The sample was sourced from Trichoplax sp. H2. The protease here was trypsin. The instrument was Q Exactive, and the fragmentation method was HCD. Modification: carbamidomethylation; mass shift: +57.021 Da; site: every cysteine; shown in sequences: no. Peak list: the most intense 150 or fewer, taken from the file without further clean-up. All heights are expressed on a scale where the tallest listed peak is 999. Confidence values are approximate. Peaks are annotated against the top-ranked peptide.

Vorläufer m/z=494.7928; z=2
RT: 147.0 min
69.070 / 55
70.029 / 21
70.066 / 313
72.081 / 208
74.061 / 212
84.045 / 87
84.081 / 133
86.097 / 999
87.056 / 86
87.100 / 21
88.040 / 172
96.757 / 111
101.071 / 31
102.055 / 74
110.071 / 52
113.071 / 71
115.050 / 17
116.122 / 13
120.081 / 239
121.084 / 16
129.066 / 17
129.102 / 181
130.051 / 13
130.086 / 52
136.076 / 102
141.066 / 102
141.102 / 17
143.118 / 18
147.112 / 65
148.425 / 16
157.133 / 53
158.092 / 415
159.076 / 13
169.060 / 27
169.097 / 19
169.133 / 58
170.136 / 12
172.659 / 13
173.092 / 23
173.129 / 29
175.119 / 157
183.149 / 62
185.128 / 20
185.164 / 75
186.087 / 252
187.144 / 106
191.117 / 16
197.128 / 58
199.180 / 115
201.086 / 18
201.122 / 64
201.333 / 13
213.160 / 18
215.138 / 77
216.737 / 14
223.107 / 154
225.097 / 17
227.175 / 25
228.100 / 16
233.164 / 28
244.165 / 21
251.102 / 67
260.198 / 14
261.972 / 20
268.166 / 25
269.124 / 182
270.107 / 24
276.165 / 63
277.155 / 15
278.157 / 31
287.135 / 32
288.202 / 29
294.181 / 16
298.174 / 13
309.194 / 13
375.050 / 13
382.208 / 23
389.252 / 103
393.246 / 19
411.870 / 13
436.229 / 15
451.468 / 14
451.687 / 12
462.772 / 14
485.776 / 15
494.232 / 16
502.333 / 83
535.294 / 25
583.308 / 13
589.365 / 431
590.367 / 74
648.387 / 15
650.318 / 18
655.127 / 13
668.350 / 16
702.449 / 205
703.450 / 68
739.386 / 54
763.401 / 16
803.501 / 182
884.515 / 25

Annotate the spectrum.
175.119 (y1), 276.165 (y2), 389.252 (y3), 502.333 (y4), 589.365 (y5), 702.449 (y6), 803.501 (y7), 186.087 (b2), 287.135 (b3), 393.246 (y7-H2O++), 169.060 (b2-NH3), 269.124 (b3-H2O), 270.107 (b3-NH3), 382.208 (b4-H2O), 583.308 (b6-NH3), 87.056 (a1), 158.092 (a2), 173.092 (internal-AT), 173.129 (internal-IS-CO), 187.144 (internal-TI-CO), 197.128 (internal-TI-H2O), 199.180 (internal-LL-CO), 201.122 (internal-IS), 215.138 (internal-TI), 227.175 (internal-LL), 74.061 (imm(T)), 86.097 (imm(L/I)), 87.100 (imm(L/I) 13C), 590.367 (y5 13C), 703.450 (y6 13C)

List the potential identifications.
1. NATISLLTR (0.99)

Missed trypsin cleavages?
It has none.

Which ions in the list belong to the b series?
b2 and b3.